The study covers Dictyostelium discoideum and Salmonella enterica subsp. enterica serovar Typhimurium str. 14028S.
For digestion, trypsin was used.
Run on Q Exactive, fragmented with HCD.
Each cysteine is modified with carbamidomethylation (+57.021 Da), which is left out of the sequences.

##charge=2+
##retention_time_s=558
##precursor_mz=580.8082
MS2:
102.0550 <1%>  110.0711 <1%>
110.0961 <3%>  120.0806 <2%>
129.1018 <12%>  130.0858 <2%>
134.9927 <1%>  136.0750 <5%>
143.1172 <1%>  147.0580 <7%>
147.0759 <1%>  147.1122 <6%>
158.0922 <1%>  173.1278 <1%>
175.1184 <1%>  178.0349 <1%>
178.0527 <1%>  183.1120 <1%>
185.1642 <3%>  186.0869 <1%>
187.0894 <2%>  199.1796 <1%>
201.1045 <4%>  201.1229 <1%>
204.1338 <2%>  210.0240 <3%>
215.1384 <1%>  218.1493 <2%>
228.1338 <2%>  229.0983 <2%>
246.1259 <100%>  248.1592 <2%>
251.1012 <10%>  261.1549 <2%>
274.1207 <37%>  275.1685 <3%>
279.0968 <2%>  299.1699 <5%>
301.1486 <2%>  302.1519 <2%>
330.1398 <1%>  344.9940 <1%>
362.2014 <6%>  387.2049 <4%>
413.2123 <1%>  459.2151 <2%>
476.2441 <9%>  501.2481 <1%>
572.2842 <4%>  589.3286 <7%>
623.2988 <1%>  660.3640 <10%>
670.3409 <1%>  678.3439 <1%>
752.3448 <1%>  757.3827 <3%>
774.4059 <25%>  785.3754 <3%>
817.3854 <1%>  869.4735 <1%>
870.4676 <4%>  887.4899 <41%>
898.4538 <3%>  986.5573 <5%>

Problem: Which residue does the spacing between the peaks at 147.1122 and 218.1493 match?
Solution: Here the gap is 71.0371, a match for alanine (A) with its residue mass of 71.0371.

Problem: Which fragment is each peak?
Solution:
- 246.13: a2+
- 887.49: y9+
- 274.12: b2+
- 774.41: y8+
- 129.10: y1-H2O+
- 660.36: y7+
- 476.24: y5+
- 147.06: a1+
- 589.33: y6+
- 362.20: y4+
- 147.11: y1+
- 299.17: internal INA
- 986.56: y10+
- 572.28: b5+
- 387.20: b3+
- 870.47: y9-NH3+
- 275.17: y3+
- 757.38: y8-NH3+
- 130.09: y1-NH3+
- 228.13: internal IN
- 218.15: y2+
- 459.22: y5-NH3+
- 186.09: internal NA
- 413.21: internal NALN
- 201.12: y2-NH3+
- 501.25: b4+
- 869.47: y9-H2O+
- 158.09: internal NA-CO
- 330.14: internal NSGA

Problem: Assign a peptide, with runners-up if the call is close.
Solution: {"[+43.0058]-MVINALNSGAK": "85%"}